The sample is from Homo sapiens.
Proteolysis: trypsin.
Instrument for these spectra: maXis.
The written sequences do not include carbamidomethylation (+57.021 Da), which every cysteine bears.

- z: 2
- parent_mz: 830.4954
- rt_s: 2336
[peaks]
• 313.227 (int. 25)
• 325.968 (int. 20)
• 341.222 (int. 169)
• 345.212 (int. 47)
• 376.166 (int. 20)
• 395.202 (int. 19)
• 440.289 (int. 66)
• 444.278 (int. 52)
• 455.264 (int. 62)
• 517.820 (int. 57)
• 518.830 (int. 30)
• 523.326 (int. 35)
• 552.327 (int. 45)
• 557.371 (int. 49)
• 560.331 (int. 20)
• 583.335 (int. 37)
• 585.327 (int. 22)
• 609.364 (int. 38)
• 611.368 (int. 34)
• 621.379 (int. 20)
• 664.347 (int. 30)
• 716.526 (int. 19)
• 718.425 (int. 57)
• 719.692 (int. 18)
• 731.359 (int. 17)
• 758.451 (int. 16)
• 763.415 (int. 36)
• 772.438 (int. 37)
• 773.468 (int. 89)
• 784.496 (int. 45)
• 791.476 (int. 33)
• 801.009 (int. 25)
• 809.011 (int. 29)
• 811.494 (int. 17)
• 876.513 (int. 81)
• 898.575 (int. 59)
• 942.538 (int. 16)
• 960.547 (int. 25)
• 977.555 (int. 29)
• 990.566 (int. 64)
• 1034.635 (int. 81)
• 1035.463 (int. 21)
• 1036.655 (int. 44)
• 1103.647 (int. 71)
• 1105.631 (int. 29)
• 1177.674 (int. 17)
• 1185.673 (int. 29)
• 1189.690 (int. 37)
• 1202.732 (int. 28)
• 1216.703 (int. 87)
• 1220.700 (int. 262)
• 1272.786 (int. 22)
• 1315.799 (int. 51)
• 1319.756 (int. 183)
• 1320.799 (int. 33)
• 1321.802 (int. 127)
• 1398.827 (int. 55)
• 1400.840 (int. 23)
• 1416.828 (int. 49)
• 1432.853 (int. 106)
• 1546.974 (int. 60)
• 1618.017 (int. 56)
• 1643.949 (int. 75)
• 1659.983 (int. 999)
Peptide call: [+43.0058]-ALLVGEHLNIIVTPK
Confidence: high, 90%
Also possible: none
Modifications: carbamylation on the N-terminus
Error: +2.6 ppm
Explained intensity: 60%
Cleavages seen: 11 of 14
Measured neutral mass: 1658.976 Da
Fragment matches: 345.21 (y3); 444.28 (y4); 557.37 (y5); 784.50 (y7); 1034.64 (y9); 517.82 (y9²⁺); 1220.70 (y11); 1319.76 (y12); 1432.85 (y13); 773.47 (y14²⁺); 341.22 (b3); 440.29 (b4); 763.42 (b7); 1216.70 (b11); 1315.80 (b12); 1416.83 (b13); 1398.83 (b13-H2O); 313.23 (a3); 1659.98 (precursor)